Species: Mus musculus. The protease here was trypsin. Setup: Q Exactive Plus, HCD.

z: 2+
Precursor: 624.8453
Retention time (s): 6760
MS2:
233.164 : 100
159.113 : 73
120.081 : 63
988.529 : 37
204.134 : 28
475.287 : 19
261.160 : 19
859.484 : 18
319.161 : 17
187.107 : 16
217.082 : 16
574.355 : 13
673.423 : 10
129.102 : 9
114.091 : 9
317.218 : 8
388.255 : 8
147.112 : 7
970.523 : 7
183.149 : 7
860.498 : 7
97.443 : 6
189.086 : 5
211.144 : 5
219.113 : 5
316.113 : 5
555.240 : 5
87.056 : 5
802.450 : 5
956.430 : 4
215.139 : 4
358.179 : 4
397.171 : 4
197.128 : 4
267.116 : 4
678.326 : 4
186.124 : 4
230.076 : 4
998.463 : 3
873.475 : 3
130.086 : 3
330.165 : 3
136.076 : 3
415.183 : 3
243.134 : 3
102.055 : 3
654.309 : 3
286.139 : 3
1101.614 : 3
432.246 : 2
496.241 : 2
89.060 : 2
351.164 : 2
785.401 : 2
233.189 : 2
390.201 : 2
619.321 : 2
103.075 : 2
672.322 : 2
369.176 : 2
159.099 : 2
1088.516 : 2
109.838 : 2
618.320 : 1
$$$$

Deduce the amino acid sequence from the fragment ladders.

For precursor m/z 624.8453 and charge 2+: neutral mass 1247.676 Da.

The y-ion series, read from the C-terminus, with a start of 19.018 (water plus a proton):
y1 147.112: +128.094 = K
y2 204.134: +57.022 = G
y3 317.218: +113.084 = L/I
y4 388.255: +71.037 = A
y5 475.287: +87.032 = S
y6 574.355: +99.068 = V
y7 673.423: +99.068 = V
y 859.484: +186.061 = a gap consistent with W, or A + D, or E + G
y 988.529: +129.045 = E
y 1101.614: +113.085 = L/I
Going from the last y ion to the whole peptide (MH+): 147.07 = F

b series, reading in from the N-terminus, initial value a proton (1.007):
b2 261.160: +260.153 = a gap consistent with F + L/I
b3 390.201: +129.041 = E

Combined: FLE<gap 186.061>VVSALGK. These steps give only the mass of each gap. Any L could be I.

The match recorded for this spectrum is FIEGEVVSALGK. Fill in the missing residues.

- GE: calculated 186.064, observed 186.061
Whole peptide: calculated 1247.676 Da, measured 1247.676.

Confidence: high
Interpreted peaks: 147.112 y1, 204.134 y2, 317.218 y3, 388.255 y4, 475.287 y5, 574.355 y6, 673.423 y7, 859.484 y9, 988.529 y10, 1101.614 y11, 261.160 b2, 390.201 b3, 129.102 y1-H2O, 130.086 y1-NH3, 186.124 y2-H2O, 187.107 y2-NH3, 970.523 y10-H2O, 233.164 a2, 215.139 internal IE-CO, 243.134 internal IE, 286.139 internal GEV, 316.113 internal EGE, 415.183 internal EGEV, 102.055 imm(E), 120.081 imm(F)